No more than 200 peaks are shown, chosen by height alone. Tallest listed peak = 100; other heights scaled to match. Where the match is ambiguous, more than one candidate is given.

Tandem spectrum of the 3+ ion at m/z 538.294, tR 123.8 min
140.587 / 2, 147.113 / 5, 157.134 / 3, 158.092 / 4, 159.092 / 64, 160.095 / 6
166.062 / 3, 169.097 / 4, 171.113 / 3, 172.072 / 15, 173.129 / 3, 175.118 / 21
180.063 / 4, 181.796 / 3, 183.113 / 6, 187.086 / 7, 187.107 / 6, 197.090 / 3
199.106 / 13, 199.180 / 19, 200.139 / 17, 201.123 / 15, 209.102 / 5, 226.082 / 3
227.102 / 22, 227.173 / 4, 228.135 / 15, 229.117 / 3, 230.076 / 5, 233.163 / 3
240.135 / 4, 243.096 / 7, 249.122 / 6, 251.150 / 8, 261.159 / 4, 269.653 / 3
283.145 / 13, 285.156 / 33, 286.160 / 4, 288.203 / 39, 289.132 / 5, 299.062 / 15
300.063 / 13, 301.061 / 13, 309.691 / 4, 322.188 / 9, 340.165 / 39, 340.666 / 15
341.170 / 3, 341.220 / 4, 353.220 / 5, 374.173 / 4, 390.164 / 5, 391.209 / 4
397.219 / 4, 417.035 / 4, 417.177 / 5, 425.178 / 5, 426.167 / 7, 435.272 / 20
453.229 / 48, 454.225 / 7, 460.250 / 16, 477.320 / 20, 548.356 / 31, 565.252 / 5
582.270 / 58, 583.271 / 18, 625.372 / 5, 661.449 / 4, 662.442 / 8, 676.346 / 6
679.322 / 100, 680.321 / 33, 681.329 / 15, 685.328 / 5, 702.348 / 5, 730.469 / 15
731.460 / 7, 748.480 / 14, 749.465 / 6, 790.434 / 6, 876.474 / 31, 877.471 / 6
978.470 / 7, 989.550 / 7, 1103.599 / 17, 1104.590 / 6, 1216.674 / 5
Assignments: 175.118 = y1, 453.229 = y3, 582.270 = y4, 679.322 = y5, 340.165 = y5 2+, 227.173 = b2, 477.320 = b4, 548.356 = b5, 661.449 = b6, 748.480 = b7, 158.092 = y1-NH3, 289.132 = y2-NH3, 565.252 = y4-NH3, 730.469 = b7-H2O, 199.180 = a2, 173.129 = IS-CO internal, 183.113 = IS-H2O internal, 199.106 = PE-CO internal, 201.123 = IS internal, 209.102 = HA internal, 227.102 = PE internal, 251.150 = LH internal, 322.188 = LHA internal, 374.173 = PEF internal, 435.272 = ILHA internal, 159.092 = immonium W, 160.095 = immonium W isotope, 340.666 = y5 2+ isotope, 341.170 = y5 2+ 2nd isotope, 583.271 = y4 isotope, 680.321 = y5 isotope, 681.329 = y5 2nd isotope
ID: IILHAISWPEFMR - secure
Molecular formula: C77H117N19O17S
Protein: Uncharacterized protein (B9G79_02110, A0A1Z3N4V8)
Species: Bdellovibrio bacteriovorus
Order not shown by the fragments: L3-H4, F11-M12

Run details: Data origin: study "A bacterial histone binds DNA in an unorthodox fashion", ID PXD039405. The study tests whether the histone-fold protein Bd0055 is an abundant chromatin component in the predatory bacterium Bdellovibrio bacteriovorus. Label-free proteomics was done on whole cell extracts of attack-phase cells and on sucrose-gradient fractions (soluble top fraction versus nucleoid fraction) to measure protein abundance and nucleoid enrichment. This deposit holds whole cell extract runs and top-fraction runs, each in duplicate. The digesting enzyme was trypsin. Fragmented using HCD.